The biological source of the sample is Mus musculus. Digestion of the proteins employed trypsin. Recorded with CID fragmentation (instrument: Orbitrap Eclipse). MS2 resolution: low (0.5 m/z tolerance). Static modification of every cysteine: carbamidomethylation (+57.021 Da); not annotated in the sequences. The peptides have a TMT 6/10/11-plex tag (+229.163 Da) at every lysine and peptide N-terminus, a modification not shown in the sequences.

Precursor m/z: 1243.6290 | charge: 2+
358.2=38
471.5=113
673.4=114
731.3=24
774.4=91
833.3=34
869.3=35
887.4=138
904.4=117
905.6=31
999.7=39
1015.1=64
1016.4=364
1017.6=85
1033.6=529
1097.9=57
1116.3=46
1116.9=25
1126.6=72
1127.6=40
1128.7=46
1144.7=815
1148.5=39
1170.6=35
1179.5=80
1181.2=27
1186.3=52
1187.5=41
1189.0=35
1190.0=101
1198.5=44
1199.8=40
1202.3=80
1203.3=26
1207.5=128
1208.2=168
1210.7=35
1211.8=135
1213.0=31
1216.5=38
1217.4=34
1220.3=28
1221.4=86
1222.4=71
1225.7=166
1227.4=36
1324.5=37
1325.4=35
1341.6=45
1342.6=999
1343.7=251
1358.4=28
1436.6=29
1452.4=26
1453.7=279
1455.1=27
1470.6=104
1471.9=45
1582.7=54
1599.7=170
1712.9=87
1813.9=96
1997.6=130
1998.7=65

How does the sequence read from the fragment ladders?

From precursor m/z 1243.6290 and charge 2+, the neutral mass comes to 2485.243 Da.

y ladder from the C-terminus, baseline water + proton = 19.018:
y? 833.3: +814.3 = an unread stretch
y? 904.4: +71.1 = A
y? 1033.6: +129.2 = E
y? 1148.5: +114.9 = D
y? 1342.6: +194.1 = possibly G + H, or P + P (order not shown)
y? 1470.6: +128.0 = Q
y? 1599.7: +129.1 = E
y? 1712.9: +113.2 = L/I
y? 1813.9: +101.0 = T
Subtract the last y ion from the whole peptide (MH+): 672.4 = an unread stretch

Take a proton (1.007) as the start and read the b series from the N-terminus:
b1 358.2: +357.2 = Q with the terminal +229.16
b2 471.5: +113.3 = L/I
b? 673.4: +201.9 = possibly A + M, or D + S, or T + T (order not shown)
b? 774.4: +101.0 = T
b? 887.4: +113.0 = L/I
b? 1016.4: +129.0 = E
b? 1144.7: +128.3 = Q
b? 1453.7: +309.0 = an unread stretch

So far the sequence reads QL[201.9]TLEQ[194.1]DEA[814.3], with masses in place of the unread parts. L = Leu or Ile.

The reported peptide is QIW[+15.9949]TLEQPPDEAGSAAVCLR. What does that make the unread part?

W[+15.9949] accounts for the 201.9 gap (calc. 202.074).
PP accounts for the 194.1 gap (calc. 194.106).
GSAAVC[+57.0215]LR accounts for the 814.3 gap (calc. 814.412).
Peptide mass: 2485.247 Da (calculated).

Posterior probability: 0.90
Annotated peaks: {"358.2": "b1", "471.5": "b2", "673.4": "b3", "774.4": "b4", "833.3": "y8", "869.3": "b5-H2O", "887.4": "b5", "904.4": "y9", "905.6": "y9 isotope", "1016.4": "b6", "1017.6": "b6 isotope", "1033.6": "y10", "1126.6": "b7-H2O", "1144.7": "b7", "1148.5": "y11", "1227.4": "y12-H2O", "1324.5": "y13-H2O", "1325.4": "y13-H2O isotope", "1342.6": "y13", "1343.7": "y13 isotope", "1436.6": "b10-NH3", "1453.7": "b10", "1470.6": "y14", "1599.7": "y15", "1712.9": "y16", "1813.9": "y17"}